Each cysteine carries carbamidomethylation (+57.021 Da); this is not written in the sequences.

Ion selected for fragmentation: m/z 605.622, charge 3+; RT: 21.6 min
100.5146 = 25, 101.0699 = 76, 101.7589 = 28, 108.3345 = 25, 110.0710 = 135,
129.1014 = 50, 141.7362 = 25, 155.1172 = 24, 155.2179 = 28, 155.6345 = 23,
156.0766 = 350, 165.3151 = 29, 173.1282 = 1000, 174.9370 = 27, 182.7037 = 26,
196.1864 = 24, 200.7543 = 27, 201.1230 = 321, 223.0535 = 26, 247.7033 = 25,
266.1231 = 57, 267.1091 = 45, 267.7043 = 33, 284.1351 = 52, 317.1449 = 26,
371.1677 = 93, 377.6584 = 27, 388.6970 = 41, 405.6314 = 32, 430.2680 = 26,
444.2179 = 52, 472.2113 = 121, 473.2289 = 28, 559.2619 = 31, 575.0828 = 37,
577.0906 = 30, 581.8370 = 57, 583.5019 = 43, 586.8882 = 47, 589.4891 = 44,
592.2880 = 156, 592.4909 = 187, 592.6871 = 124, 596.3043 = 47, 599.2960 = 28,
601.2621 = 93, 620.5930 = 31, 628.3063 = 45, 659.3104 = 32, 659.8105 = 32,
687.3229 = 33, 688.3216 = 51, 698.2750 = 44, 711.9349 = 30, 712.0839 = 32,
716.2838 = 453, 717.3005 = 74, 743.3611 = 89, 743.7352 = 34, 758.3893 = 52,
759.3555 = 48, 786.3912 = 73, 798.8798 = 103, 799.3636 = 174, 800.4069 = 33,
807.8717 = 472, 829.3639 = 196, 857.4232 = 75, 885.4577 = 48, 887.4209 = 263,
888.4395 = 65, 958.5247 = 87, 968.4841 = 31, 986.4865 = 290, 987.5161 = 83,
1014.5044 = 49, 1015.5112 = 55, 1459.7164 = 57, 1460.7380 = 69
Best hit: TVETRDGQVIN[Deamidated]ETSQH (very strong, 99%)
PTMs: deamidation on N11
Formula: C73H119N23O31
Theoretical neutral mass: 1813.8442 Da
Intensity explained: 62%
Bonds covered: 10 of 15
Protein: Vimentin (VIM, P08670)
Protein's organism: Homo sapiens
Measured neutral mass: 1813.844 Da
Residues the ladder does not order: T1-V2, E3-G7
Annotation: {"101.0699": "immonium Q", "110.0710": "immonium H", "156.0766": "y1+", "173.1282": "a2+", "201.1230": "b2+", "266.1231": "y2-H2O+", "267.1091": "y2-NH3+", "284.1351": "y2+", "317.1449": "internal TSQ", "371.1677": "y3+", "444.2179": "b8++", "472.2113": "y4+", "599.2960": "b11-NH3++", "601.2621": "y5+", "698.2750": "y6-H2O+", "716.2838": "y6+", "759.3555": "b7+", "799.3636": "y14-NH3++", "807.8717": "y14++", "829.3639": "y7+", "887.4209": "b8+", "968.4841": "b9-H2O+", "986.4865": "b9+"}

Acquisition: The specimen is from Homo sapiens. These are HCD spectra.